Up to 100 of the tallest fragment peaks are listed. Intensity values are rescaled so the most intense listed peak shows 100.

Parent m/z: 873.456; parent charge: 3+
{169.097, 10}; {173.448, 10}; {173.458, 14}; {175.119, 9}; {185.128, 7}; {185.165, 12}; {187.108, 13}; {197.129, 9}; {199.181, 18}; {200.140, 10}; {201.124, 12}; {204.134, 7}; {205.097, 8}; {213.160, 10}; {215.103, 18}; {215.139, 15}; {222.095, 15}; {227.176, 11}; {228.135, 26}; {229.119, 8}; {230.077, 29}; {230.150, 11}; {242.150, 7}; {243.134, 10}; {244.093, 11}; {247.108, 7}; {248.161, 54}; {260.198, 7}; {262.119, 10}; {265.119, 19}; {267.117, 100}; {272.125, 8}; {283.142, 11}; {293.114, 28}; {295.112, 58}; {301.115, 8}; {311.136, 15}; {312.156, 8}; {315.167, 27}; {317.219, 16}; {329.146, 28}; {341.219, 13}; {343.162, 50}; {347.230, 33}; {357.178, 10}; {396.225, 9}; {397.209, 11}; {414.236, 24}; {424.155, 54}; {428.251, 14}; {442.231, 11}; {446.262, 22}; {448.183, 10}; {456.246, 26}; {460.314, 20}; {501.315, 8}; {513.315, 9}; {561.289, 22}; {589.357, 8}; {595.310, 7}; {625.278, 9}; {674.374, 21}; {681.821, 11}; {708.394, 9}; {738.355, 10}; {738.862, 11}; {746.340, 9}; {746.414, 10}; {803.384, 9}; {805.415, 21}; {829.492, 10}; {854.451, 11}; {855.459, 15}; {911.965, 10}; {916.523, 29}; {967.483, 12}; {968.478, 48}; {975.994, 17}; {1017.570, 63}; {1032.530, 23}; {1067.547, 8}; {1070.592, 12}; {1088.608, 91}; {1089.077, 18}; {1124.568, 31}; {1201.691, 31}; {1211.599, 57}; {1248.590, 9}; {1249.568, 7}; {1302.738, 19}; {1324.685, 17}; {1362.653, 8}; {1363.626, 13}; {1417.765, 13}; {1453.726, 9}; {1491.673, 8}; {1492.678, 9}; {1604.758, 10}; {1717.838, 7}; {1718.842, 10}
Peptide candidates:
1) VDGGILIQDTDNRLYENLEIVTK 0.90
Formula: C114H188N30O40 | Theoretical neutral mass: 2617.3599 Da | Matched intensity: 19% | Backbone bonds with an ion: 13 of 22 | Organism: Fusobacterium nucleatum | Neutral mass: 2617.346 Da | Residues whose order the peaks leave open: V1-D2, T10-D11, N12-L18, T22-K23
Labelled peaks: {"y2": 248.161, "y3": 347.230, "y4": 460.314, "y5": 589.357, "y12²⁺": 746.414, "y14²⁺": 854.451, "y15²⁺": 911.965, "y16²⁺": 975.994, "y17²⁺": 1032.530, "y18²⁺": 1089.077, "b2": 215.103, "b3": 272.125, "b4": 329.146, "b5": 442.231, "y2-H2O": 230.150, "y16-NH3²⁺": 967.483, "b4-H2O": 311.136, "a2": 187.108, "a5": 414.236}

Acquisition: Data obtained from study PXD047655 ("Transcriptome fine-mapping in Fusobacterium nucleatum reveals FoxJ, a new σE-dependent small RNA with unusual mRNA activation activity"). Organism of origin: Fusobacterium nucleatum subsp. nucleatum ATCC 23726. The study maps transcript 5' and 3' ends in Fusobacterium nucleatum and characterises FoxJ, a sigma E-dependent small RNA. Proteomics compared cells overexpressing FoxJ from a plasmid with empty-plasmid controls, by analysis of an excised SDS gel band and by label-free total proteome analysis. Conditions of this sample: strain: ATCC 23726; material: cells; genome: NZ_CP028109.1. Protein cleavage by trypsin. Instrument used: Orbitrap Fusion. Fragmentation used: HCD.